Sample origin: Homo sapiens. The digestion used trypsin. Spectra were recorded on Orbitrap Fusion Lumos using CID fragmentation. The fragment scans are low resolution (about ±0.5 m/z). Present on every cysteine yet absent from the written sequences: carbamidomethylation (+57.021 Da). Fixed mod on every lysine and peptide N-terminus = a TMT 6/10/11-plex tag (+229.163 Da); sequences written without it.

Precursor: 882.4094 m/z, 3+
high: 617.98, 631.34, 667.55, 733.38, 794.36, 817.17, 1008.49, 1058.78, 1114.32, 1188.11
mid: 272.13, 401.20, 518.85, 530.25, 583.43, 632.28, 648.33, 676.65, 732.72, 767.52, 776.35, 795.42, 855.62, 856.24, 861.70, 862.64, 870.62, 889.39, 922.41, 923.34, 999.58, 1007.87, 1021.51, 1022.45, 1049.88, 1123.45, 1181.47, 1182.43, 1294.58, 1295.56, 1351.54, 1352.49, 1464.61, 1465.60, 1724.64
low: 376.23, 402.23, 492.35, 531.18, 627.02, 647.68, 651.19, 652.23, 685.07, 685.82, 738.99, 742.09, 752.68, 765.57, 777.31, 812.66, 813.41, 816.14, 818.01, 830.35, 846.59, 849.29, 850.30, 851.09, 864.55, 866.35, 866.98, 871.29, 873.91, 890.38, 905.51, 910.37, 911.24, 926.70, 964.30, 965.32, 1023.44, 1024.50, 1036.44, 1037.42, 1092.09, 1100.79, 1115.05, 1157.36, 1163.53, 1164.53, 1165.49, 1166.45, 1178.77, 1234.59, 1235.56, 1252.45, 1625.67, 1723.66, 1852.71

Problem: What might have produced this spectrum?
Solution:
  GDMDQIM[Oxidation]ESVLCVQYTEEPR [0.99]

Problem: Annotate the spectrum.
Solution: 667.55 [b10-H2O 2+], 1114.32 [b17-H2O 2+], 1058.78 [b16 2+], 794.36 [y6], 631.34 [y5], 922.41 [y7], 1007.87 [b15 2+], 1351.54 [b10], 272.13 [y2], 401.20 [y3], 1352.49 [b10 13C], 676.65 [b10 2+], 530.25 [y4], 1123.45 [b17 2+], 1181.47 [y9], 795.42 [y6 13C], 862.64 [b13 2+], 923.34 [y7 13C], 889.39 [b6], 1464.61 [b11], 583.43 [b8 2+], 518.85 [b7 2+], 1294.58 [y10], 1295.56 [y10 13C], 776.35 [b5], 999.58 [y16 2+], 1021.51 [y8], 632.28 [y5 13C], 812.66 [b12 2+], 1723.66 [b13], 1165.49 [b8], 890.38 [b6 13C], 1178.77 [b18-H2O 2+], 1164.53 [y9-NH3], 1163.53 [y9-H2O], 1166.45 [b8 13C], 402.23 [b2], 531.18 [y4 13C], 1234.59 [b9-H2O], 1036.44 [b7], 647.68 [y10 2+], 1037.42 [b7 13C], 1252.45 [b9]